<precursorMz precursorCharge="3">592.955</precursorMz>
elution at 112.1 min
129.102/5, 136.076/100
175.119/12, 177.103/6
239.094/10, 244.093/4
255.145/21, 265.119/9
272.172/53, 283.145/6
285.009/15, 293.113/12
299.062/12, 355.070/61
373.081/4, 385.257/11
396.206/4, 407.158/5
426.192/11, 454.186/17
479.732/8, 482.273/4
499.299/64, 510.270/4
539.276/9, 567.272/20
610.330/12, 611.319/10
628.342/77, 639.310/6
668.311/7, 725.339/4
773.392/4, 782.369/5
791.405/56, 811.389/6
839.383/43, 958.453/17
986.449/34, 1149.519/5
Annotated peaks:
Y immonium: 136.076
y1: 175.119
EN internal: 244.093
y2-NH3: 255.145
YE-CO internal: 265.119
y2: 272.172
YE internal: 293.113
y3: 385.257
y6++: 396.206
YEN internal: 407.158
a4: 426.192
b4: 454.186
y4-NH3: 482.273
y4: 499.299
a5: 539.276
b5: 567.272
y5-H2O: 610.330
y5-NH3: 611.319
y5: 628.342
b7: 725.339
y6-H2O: 773.392
b8: 782.369
y6: 791.405
a9: 811.389
b9: 839.383
a10: 958.453
b10: 986.449
b11: 1149.519
Peptide: AMNHITGGGFYENIPR (prob. 99%)
Modified residues: none; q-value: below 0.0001; Source protein: Phosphoribosylformylglycinamidine cyclo-ligase (purM, P67721); Location: 240-255; Organism: Staphylococcus aureus; Observed mass: 1775.843 Da

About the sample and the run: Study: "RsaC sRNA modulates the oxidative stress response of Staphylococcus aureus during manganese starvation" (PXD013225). The sample was taken from Staphylococcus aureus. Digestion: trypsin.